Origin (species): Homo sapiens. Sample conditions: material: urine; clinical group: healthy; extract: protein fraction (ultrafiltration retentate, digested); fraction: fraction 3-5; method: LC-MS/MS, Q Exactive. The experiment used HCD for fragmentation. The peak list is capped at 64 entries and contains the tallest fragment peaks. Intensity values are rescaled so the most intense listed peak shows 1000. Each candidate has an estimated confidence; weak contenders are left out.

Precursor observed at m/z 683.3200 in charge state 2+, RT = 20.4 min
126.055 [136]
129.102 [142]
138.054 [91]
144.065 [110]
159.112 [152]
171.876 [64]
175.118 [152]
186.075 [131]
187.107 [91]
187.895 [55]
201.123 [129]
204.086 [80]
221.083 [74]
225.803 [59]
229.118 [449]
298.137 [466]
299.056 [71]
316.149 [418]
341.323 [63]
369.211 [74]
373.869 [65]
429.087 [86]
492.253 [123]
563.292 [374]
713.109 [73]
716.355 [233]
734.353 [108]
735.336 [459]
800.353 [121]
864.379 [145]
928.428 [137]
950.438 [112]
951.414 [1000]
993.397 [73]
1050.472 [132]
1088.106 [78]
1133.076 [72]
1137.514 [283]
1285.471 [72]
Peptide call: IDSVSEGN[+0.9840]AGPYR
Reliability: almost certain
Mods: deamidation on N8
Chemical formula: C57H88N16O23
Mass error: +3.4 ppm
Bonds covered: 8 of 12
Ions assigned: internal SV-CO at 159.112; y1 at 175.118; internal SV at 187.107; a2 at 201.123; b2 at 229.118; b3-H2O at 298.137; b3 at 316.149; y4 at 492.253; y5 at 563.292; y7 at 735.336; y8 at 864.379; y9 at 951.414; y10 at 1050.472; y11 at 1137.514